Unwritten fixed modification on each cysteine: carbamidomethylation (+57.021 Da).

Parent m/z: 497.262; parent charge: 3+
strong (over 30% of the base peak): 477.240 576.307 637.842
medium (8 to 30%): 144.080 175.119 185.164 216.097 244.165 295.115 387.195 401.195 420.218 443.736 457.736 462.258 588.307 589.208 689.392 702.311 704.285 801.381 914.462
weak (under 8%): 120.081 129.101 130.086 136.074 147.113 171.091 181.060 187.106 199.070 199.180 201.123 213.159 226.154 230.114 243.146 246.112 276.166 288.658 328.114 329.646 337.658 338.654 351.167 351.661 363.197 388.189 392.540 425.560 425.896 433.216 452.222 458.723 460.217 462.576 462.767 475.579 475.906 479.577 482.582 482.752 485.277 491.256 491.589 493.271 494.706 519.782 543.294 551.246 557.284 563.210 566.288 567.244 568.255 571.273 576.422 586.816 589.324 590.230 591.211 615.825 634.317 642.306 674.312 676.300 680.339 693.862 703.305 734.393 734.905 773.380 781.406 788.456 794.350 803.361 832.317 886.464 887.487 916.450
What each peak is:
175.119	y1 +R
276.166	y2 +T
363.197	y3 +S
420.218	y4 +G
477.240	y5 +G
576.307	y6 +V
288.658	y6++
689.392	y7 +L
788.456	y8 +V
519.782	y10++ +D[+21.9819]I
588.307	y11++ +H
392.540	y11+++
637.842	y12++ +V
425.560	y12+++
216.097	b2 +SQ
452.222	b4 +VH
295.115	b5++ +D[+21.9819]
702.311	b6 +I
351.661	b6++
801.381	b7 +V
401.195	b7++
914.462	b8 +L
457.736	b8++
460.217	y5-NH3
199.070	b2-NH3
491.256	precursor-H2O+++
491.589	precursor-NH3+++
185.164	int IV-CO
213.159	int IV
425.896	y12+++ isotope
First choice: SQVHDIVLVGGSTR with a sodium ion in place of a proton (+21.982 Da) (unlocalised)
Estimated probability: 90%
Protein: Heat shock protein hsp-1 (hsp-1, P09446); Residues: 330-343; Protein's organism: Caenorhabditis elegans

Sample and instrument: Source species: Caenorhabditis elegans. The sample: material: embryos; treatment: heat stress (26 °C); extract: GFP-Trap immunoprecipitation. Protease: trypsin. These are HCD spectra acquired on Orbitrap Exploris 480.